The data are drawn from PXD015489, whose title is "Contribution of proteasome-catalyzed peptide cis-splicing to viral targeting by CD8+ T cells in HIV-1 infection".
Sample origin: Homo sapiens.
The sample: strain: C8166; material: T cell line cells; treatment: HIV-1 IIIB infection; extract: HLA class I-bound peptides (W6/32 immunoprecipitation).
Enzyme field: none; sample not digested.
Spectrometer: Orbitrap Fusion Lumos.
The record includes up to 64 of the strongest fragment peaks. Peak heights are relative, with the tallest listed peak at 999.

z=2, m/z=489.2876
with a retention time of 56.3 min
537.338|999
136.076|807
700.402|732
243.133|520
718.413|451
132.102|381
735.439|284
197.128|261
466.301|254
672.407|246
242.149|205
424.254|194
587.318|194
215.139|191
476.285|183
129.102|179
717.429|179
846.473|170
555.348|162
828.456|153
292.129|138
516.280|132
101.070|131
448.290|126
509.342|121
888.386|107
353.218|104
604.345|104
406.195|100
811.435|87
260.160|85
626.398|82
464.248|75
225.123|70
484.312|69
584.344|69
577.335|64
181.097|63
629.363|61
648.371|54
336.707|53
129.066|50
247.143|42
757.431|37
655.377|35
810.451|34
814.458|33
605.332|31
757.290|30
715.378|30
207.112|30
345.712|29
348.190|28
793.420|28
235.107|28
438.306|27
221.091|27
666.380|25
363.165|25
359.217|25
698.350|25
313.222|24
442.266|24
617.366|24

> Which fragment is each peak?
m/z 132.102: y1 +L
m/z 260.160: y2 +Q
m/z 735.439: y6
m/z 243.133: b2 +EL
m/z 484.312: b4 +KI
m/z 555.348: b5 +A
m/z 718.413: b6 +Y
m/z 846.473: b7 +Q
m/z 242.149: y2-H2O
m/z 406.195: y3-NH3
m/z 225.123: b2-H2O
m/z 353.218: b3-H2O
m/z 466.301: b4-H2O
m/z 537.338: b5-H2O
m/z 700.402: b6-H2O
m/z 828.456: b7-H2O
m/z 215.139: a2
m/z 207.112: internal AY-CO
m/z 235.107: internal AY
m/z 292.129: internal YQ
m/z 313.222: internal KIA
m/z 348.190: internal IAY
m/z 363.165: internal AYQ
m/z 476.285: internal KIAY
m/z 101.070: immonium Q
m/z 136.076: immonium Y

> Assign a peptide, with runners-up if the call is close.
#1 ELKIAYQL [99%]

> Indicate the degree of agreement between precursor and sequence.
Against the calculated m/z of 489.2869, the error is +1.3 ppm.

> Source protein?
Coatomer subunit beta' (COPB2, P35606), residues 653 to 660.